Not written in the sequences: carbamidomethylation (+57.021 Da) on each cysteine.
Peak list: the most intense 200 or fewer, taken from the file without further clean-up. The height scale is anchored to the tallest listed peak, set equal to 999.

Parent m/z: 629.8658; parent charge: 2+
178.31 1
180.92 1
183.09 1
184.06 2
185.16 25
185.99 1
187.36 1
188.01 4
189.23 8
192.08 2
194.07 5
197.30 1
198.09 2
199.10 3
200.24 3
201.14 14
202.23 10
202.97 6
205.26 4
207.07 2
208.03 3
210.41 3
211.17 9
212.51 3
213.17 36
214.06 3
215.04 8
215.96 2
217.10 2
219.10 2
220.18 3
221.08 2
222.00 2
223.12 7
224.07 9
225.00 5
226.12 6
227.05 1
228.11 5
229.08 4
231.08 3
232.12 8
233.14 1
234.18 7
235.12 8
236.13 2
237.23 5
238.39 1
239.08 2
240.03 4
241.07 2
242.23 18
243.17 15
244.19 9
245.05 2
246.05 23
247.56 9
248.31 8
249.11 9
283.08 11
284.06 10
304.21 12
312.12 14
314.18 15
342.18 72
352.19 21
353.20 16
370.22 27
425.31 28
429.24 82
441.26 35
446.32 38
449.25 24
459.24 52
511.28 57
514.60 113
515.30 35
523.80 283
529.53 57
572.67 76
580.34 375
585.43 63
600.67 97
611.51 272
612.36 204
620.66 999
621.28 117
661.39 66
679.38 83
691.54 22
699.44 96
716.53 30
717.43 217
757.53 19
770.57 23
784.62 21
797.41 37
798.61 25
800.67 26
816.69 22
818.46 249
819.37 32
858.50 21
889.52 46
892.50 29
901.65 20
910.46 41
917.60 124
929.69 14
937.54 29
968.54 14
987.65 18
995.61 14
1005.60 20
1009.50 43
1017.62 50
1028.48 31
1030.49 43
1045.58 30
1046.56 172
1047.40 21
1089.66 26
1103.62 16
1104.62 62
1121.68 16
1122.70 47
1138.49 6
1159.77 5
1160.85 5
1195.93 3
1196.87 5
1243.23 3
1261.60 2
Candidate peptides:
* VIEVTHPIQSK(+8.01) (prob. 0.99)
Modified residues: a heavy SILAC label on K11
Formula: C50[13C]6H95N13[15N]2O17
Precursor mass error: -0.1 ppm
Share of listed intensity explained: 58%
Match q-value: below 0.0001
Protein: Riboflavin biosynthesis protein (ribF, A0A0H3K8A3)
Organism: Staphylococcus aureus
Neutral mass: 1257.717 Da
Residues the ladder does not order: V1-I2, P7-I8
Labelled peaks: 185.16 (a2), 213.17 (b2), 342.18 (b3), 352.19 (y3-H2O), 370.22 (y3), 441.26 (b4), 459.24 (y8^2), 523.80 (y9^2), 580.34 (y5), 620.66 (prec-H2O^2), 661.39 (b6-H2O), 679.38 (b6), 699.44 (y6-H2O), 717.43 (y6), 818.46 (y7), 819.37 (y7 isotope), 889.52 (b8), 917.60 (y8), 1017.62 (b9), 1028.48 (y9-H2O), 1046.56 (y9), 1047.40 (y9 isotope), 1104.62 (b10)

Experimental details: Sample species: Staphylococcus aureus subsp. aureus str. Newman. Conditions of this sample: strain: Newman; material: cells; medium: chemically defined medium without methionine; treatment: methionine addition after methionine deprivation; dose: 10 mM methionine. Digestion of the proteins employed trypsin. The fragment scans are low resolution (about ±0.5 m/z).